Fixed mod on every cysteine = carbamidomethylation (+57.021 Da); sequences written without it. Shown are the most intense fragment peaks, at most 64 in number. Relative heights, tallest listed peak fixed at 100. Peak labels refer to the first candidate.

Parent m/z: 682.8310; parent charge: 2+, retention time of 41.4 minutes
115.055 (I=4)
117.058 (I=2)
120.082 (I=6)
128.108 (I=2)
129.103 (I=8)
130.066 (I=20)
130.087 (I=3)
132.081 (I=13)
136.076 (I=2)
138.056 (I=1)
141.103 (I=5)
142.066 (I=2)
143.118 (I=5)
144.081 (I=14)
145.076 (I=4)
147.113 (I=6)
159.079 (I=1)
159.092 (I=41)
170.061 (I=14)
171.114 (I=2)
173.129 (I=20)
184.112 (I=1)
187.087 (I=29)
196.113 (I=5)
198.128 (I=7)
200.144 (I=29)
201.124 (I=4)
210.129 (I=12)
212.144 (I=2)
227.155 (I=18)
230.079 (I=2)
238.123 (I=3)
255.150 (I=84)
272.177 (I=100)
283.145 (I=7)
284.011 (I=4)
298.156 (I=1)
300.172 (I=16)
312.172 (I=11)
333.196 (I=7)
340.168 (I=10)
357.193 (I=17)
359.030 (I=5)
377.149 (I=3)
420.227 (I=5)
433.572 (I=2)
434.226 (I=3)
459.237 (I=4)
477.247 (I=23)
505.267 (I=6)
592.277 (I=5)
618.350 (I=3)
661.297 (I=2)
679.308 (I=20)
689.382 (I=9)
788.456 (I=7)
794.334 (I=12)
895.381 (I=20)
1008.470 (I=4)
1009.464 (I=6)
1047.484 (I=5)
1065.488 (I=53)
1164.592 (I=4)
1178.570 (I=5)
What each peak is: y1-18 (129.10), y1-17 (130.09), internal IG-28 (143.12), y1 (147.11), immonium W (159.09), internal IG (171.11), a2 (272.18), b2 (300.17), y2 (333.20), b3 (357.19), y3 (420.23), y4-18 (459.24), y4 (477.25), y5 (592.28), y6-18 (661.30), y6 (679.31), y7 (794.33), y8 (895.38), y9 (1008.47), y10-18 (1047.48), y10 (1065.49), y11 (1178.57)
Leading candidate: WIGLTDSDGSWK - 99%
Theoretical neutral mass: 1363.6408 Da | Precursor error: +4.8 ppm | Explained intensity: 48% | Bonds covered: 11 of 11 | Order not shown by the fragments: none

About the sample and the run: Sample origin: Homo sapiens. Fragment ions were generated by HCD.